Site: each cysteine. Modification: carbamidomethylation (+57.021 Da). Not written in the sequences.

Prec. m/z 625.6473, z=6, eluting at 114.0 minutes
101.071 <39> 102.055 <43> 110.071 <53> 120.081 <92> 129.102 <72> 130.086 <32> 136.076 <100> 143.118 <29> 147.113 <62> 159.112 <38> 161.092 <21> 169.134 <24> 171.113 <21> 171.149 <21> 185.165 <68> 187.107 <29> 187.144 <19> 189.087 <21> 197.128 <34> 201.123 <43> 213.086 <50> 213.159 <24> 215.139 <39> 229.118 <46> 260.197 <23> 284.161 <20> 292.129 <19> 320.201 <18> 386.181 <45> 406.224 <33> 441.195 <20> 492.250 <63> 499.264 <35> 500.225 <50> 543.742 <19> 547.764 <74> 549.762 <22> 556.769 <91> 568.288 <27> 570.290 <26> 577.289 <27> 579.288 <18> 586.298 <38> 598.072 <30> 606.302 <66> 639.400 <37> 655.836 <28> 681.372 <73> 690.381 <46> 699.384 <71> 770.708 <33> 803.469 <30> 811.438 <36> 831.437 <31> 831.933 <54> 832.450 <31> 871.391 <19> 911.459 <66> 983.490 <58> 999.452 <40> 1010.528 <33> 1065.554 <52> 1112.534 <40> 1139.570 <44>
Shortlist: {"TFHLSLPDVELTSPVSSHAEYQVVEGDGDGGHKLK": "90%"}
Modified residues: none
Formula: C165H254N44O56
Theoretical neutral mass: 3747.8380 Da
Error: +0.6 ppm
Matched intensity: 75%
Cleavages seen: 15 of 34
Observed mass: 3747.840 Da
Residues the ladder does not order: T1-H3, P7-D8, L11-Q22, G26-D27, G28-D29, G30-K33
Peak labels: Imm-Q (101.071), Imm-E (102.055), Imm-H (110.071), Imm-F (120.081), y1-H2O (129.102), y1-NH3 (130.086), Imm-Y (136.076), y1 (147.113), int. VS-CO (159.112), int. TS-CO (161.092), int. PV-CO (169.134), int. VS (187.107), int. LT-CO (187.144), int. TS (189.087), int. PV (197.128), int. LS (201.123), int. PD (213.086), int. LT (215.139), int. VE (229.118), y2 (260.197), int. SPV (284.161), int. YQ (292.129), y6²⁺ (320.201), b3 (386.181), y8²⁺ (406.224), int. PDVE (441.195), y10²⁺ (492.250), b4 (499.264), y11-H2O²⁺ (547.764), y11²⁺ (556.769), b5-H2O (568.288), b10²⁺ (570.290), int. PVSSHA (579.288), b5 (586.298), y12²⁺ (606.302), y6 (639.400), y13²⁺ (655.836), b6-H2O (681.372), b6 (699.384), y8 (811.438), b8 (911.459), y10 (983.490), b9 (1010.528), y11 (1112.534), b10 (1139.570)

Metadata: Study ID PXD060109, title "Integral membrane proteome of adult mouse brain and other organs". The sample under study is from Mus musculus. Conditions of this sample: genotype: wild type; material: lung; extract: integral membrane fraction (carbonate-extracted); time: adult. Proteins were subjected to digestion with trypsin.